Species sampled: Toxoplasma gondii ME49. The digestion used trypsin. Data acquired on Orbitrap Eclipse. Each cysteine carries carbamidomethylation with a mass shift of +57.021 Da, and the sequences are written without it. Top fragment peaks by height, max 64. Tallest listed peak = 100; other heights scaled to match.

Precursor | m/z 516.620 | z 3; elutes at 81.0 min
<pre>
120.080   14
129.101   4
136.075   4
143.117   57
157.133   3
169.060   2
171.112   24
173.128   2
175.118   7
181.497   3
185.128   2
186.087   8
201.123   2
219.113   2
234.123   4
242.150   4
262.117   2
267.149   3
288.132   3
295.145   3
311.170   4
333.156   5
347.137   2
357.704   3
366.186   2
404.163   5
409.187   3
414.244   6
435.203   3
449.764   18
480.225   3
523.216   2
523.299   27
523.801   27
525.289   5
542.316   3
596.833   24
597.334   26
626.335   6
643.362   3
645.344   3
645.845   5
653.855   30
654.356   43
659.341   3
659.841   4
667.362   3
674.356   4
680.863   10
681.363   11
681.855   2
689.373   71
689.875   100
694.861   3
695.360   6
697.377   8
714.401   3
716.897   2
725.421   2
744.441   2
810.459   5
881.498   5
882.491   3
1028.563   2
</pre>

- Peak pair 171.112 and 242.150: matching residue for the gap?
  The observed gap, 71.038, agrees with the residue mass of alanine (A), 71.037.

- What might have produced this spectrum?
  GLANFFALATPNRR
Confidence: 99%

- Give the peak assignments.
  120.080 is imm(F), 143.117 is a2, 157.133 is internal LA-CO, 171.112 is b2, 175.118 is y1, 185.128 is internal LA, 186.087 is internal AN, 219.113 is internal FA, 234.123 is internal NF-CO, 242.150 is b3, 262.117 is internal NF, 267.149 is internal FF-CO, 295.145 is internal FF, 333.156 is internal ANF, 357.704 is y6²⁺, 409.187 is internal NFF, 414.244 is y7²⁺, 449.764 is y8²⁺, 480.225 is internal ANFF, 523.299 is y9²⁺, 523.801 is y9²⁺ isotope, 525.289 is y4-NH3, 542.316 is y4, 596.833 is y10²⁺, 597.334 is y10²⁺ isotope, 626.335 is y5-NH3, 643.362 is y5, 645.344 is y11-NH3²⁺, 645.845 is y11-NH3²⁺ isotope, 653.855 is y11²⁺, 654.356 is y11²⁺ isotope, 680.863 is y12-NH3²⁺, 681.363 is y12-NH3²⁺ isotope, 689.373 is y12²⁺, 689.875 is y12²⁺ isotope, 697.377 is y6-NH3, 714.401 is y6, 810.459 is y7-NH3, 881.498 is y8-NH3, 1028.563 is y9-NH3

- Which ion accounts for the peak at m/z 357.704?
  The ion y6²⁺ accounts for m/z 357.704: the last 6 residues (ATPNRR), charge 2+.

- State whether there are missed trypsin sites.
  Cleavage did not occur after R13; the total is 1.